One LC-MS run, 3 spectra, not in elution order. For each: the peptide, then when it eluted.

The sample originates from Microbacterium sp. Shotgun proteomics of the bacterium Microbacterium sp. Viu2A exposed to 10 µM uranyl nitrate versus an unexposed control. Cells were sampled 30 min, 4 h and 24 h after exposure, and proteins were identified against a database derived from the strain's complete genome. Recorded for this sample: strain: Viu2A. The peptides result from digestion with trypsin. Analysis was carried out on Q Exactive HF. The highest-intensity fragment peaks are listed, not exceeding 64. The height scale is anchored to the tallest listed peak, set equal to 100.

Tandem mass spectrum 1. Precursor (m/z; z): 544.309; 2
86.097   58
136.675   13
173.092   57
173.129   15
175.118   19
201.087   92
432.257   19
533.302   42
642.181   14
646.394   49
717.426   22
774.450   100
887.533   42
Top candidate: AELGALTSLGR - very high, 99%
Fragment matches:
- 86.10: Imm-L/I
- 173.09: a2
- 175.12: y1
- 201.09: b2
- 432.26: y4
- 533.30: y5
- 646.39: y6
- 717.43: y7
- 774.45: y8
- 887.53: y9
RT (min): 70.7

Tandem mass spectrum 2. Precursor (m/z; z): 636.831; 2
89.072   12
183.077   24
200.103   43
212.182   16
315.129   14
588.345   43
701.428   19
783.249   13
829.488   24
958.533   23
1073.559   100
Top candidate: AQDEQITQLAR - very high, 99%
Fragment matches:
- 183.08: b2-NH3
- 200.10: b2
- 315.13: b3
- 588.35: y5
- 701.43: y6
- 829.49: y7
- 958.53: y8
- 1073.56: y9
RT (min): 45.4

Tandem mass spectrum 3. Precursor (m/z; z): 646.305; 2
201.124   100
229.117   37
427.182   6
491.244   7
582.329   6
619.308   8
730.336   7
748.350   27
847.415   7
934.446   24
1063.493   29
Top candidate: DIESVEQGDTAK - very high, 99%
Fragment matches:
- 201.12: a2
- 229.12: b2
- 427.18: b4-H2O
- 491.24: y5
- 619.31: y6
- 730.34: y7-H2O
- 748.35: y7
- 847.42: y8
- 934.45: y9
- 1063.49: y10
RT (min): 34.0